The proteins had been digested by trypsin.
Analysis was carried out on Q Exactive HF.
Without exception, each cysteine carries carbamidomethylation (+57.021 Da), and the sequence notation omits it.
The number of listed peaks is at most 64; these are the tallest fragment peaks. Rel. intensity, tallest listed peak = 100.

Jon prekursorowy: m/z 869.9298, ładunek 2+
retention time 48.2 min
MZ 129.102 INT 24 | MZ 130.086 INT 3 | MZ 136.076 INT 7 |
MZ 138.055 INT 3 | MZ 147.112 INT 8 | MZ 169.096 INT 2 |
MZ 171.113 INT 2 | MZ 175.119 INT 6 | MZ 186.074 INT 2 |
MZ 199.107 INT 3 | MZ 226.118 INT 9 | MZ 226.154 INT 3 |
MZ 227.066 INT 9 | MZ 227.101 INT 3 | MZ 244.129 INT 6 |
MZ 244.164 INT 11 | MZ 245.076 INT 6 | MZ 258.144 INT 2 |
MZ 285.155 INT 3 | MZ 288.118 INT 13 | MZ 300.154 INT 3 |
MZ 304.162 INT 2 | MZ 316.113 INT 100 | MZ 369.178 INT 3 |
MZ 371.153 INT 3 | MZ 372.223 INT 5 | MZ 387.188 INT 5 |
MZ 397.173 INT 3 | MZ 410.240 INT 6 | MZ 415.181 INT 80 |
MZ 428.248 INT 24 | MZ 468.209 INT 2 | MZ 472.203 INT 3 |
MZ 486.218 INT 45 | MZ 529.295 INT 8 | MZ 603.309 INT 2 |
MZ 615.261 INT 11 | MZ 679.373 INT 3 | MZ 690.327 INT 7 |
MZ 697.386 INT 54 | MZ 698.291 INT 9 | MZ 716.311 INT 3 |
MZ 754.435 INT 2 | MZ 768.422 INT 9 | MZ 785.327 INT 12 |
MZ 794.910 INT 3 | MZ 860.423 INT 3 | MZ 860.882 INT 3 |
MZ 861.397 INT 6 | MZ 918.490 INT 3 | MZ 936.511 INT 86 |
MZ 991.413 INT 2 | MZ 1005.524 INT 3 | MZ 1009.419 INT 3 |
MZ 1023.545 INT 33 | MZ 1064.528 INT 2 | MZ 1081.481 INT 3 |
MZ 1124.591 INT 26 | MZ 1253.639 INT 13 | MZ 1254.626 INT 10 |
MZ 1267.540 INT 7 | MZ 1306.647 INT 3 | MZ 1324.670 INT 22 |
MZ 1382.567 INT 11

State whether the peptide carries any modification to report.
Yes, the peptide is modified: acetylation on the N-terminus.

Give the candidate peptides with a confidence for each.
1. (ac)-SDAVAETSPAAPATPSPK [0.99]

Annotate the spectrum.
129.102 -> y1-18 | 130.086 -> y1-17 | 147.112 -> y1 | 169.096 -> internal PA | 171.113 -> internal AV | 199.107 -> internal TP | 226.154 -> y2-18 | 227.066 -> b2-18 | 244.164 -> y2 | 245.076 -> b2 | 288.118 -> a3 | 300.154 -> internal VAE | 316.113 -> b3 | 387.188 -> a4 | 397.173 -> b4-18 | 410.240 -> y4-18 | 415.181 -> b4 | 428.248 -> y4 | 468.209 -> b5-18 | 486.218 -> b5 | 529.295 -> y5 | 615.261 -> b6 | 679.373 -> y7-18 | 697.386 -> y7 | 698.291 -> b7-18 | 716.311 -> b7 | 768.422 -> y8 | 785.327 -> b8-18 | 936.511 -> y10 | 1005.524 -> y11-18 | 1023.545 -> y11 | 1124.591 -> y12 | 1253.639 -> y13 | 1324.670 -> y14

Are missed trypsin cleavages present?
None.

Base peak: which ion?
Identity of m/z 316.113: b3 - the first 3 residues (SDA), charge 1+.

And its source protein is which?
H15 domain-containing protein (A0A7M7GES7), residues 2 to 19.